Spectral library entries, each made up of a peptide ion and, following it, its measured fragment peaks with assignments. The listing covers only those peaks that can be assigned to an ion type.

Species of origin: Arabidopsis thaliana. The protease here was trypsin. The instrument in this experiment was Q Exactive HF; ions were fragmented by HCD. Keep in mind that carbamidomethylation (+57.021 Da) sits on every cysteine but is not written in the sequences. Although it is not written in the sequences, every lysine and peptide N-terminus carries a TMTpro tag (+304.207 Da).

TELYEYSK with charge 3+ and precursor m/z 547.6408
102.056:31[imm E]  136.076:88[imm Y]  305.214:84[whole tag]  451.320:100[y1]  535.305:28[b2]
538.352:25[y2]  648.389:30[b3]  701.416:9[y3]  811.452:10[b4]
Confidence in the match: 0.99

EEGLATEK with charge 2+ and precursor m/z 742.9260
305.214:70[whole tag]  434.257:56[b1]  451.320:100[y1]  563.301:37[b2]  580.364:29[y2]
620.322:34[b3]  681.408:43[y3]  705.412:29[a4]  733.406:53[b4]  752.448:37[y4]
804.440:51[b5]  905.503:25[b6]  922.568:29[y6]  1051.611:23[y7]
Confidence in the match: 0.99